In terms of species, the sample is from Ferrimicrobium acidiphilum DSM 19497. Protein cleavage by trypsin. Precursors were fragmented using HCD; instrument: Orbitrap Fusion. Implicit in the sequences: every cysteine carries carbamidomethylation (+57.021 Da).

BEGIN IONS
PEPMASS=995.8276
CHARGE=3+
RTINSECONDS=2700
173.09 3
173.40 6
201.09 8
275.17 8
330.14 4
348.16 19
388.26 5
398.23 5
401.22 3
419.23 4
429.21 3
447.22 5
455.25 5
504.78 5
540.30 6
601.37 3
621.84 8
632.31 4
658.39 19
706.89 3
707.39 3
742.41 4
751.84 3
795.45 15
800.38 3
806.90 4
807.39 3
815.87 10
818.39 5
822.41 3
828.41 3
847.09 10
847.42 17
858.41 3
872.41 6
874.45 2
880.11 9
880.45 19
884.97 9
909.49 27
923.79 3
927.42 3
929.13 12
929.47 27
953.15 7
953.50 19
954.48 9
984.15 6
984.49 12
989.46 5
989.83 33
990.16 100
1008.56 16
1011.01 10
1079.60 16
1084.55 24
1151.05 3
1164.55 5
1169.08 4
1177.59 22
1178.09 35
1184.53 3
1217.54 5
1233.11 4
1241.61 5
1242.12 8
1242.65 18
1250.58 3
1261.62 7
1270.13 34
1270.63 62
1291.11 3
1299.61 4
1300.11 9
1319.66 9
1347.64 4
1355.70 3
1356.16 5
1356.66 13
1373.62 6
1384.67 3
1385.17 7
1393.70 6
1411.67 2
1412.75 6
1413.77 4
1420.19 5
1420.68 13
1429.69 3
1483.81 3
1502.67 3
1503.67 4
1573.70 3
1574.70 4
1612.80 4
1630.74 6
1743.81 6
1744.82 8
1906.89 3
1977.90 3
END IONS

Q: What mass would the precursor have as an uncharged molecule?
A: 2984.461 Da = 3 × (m/z − 1.00728).

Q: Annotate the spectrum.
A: a(2) at 173.09 | b(2) at 201.09 | y(3) at 275.17 | b(3)-H2O at 330.14 | b(3) at 348.16 | y(4) at 388.26 | y(9)++ at 398.23 | a(4) at 419.23 | b(4)-H2O at 429.21 | b(4) at 447.22 | y(10)++ at 455.25 | y(11)++ at 504.78 | y(12)++ at 540.30 | y(7) at 601.37 | y(13)++ at 621.84 | b(6) at 632.31 | y(8) at 658.39 | y(15)++ at 706.89 | y(15)++ 13C at 707.39 | y(16)++ at 742.41 | b(13)++ at 751.84 | y(9) at 795.45 | b(7)-H2O at 800.38 | b(15)++ at 815.87 | b(7) at 818.39 | b(16)++ at 872.41 | y(26)+++ at 880.11 | y(26)+++ 13C at 880.45 | y(19)++ at 884.97 | y(10) at 909.49 | y(27)+++ at 929.13 | y(27)+++ 13C at 929.47 | y(20)++ at 953.50 | b(18)++ at 989.46 | precursor-H2O+++ at 989.83 | precursor-NH3+++ at 990.16 | y(11) at 1008.56 | y(21)++ at 1011.01 | y(12) at 1079.60 | y(22)++ at 1084.55 | b(21)++ at 1164.55 | y(23)-NH3++ at 1169.08 | y(23)++ at 1177.59 | y(23)++ 13C at 1178.09 | b(10) at 1217.54 | y(24)-NH3++ at 1233.11 | y(24)++ at 1241.61 | y(24)++ 13C at 1242.12 | y(13) at 1242.65 | y(25)-NH3++ at 1261.62 | y(25)++ at 1270.13 | y(25)++ 13C at 1270.63 | b(25)++ at 1299.61 | b(25)++ 13C at 1300.11 | y(26)++ at 1319.66 | b(26)-NH3++ at 1347.64 | b(26)++ at 1356.16 | b(26)++ 13C at 1356.66 | b(12) at 1373.62 | b(27)++ at 1384.67 | b(27)++ 13C at 1385.17 | b(28)-NH3++ at 1411.67 | b(28)++ at 1420.19 | b(28)++ 13C at 1420.68 | y(16) at 1483.81 | b(13) at 1502.67 | b(13) 13C at 1503.67 | b(14) at 1573.70 | b(14) 13C at 1574.70 | b(15) at 1630.74 | b(16) at 1743.81 | b(16) 13C at 1744.82 | b(17) at 1906.89 | b(18) at 1977.90

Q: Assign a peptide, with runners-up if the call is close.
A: EAFVGQWFDHGVEAGLYAVNHGGGVLGAK 99%